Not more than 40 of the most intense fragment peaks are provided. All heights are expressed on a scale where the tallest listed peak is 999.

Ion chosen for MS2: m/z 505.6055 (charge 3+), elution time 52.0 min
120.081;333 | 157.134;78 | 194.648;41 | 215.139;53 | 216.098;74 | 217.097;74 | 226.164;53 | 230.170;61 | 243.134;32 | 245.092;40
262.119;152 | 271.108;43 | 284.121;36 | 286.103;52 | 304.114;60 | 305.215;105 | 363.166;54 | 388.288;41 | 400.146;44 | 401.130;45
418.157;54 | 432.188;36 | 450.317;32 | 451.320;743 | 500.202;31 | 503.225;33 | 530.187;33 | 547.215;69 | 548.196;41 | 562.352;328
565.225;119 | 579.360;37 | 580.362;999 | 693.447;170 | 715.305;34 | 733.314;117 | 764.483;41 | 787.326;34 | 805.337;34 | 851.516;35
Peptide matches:
  FNTSDVSAIEK[TMTpro] [very strong]
Modified residues: a TMTpro tag on K11
Elemental formula: C60[13C]7H108N14[15N]2O23
Monoisotopic mass: 1513.7949 Da
Precursor mass error: -0.1 ppm
Cleavages seen: 8 of 10
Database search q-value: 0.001
Protein match: Hexokinase-1 (Hk1, P05708)
Organism: Rattus norvegicus
Order taken from the database: F1-N2, S4-D5
Assignments: 120.081 F immonium, 215.139 internal IE-CO, 216.098 internal NT, 226.164 y1++, 243.134 internal IE, 245.092 b2-NH3+, 262.119 b2+, 286.103 internal TSD-H2O, 304.114 internal TSD, 305.215 cleaved tag, 363.166 b3+, 418.157 internal NTSD, 432.188 b4-H2O+, 451.320 y1+, 547.215 b5-H2O+, 548.196 b5-NH3+, 562.352 y2-H2O+, 565.225 b5+, 580.362 y2+, 693.447 y3+, 733.314 b7-H2O+, 764.483 y4+, 805.337 b8-NH3+, 851.516 y5+

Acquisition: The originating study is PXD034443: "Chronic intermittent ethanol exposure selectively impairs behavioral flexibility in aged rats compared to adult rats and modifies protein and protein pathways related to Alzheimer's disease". Sample origin: Rattus norvegicus. Proteolysis: trypsin. Acquisition was done on Q Exactive HF.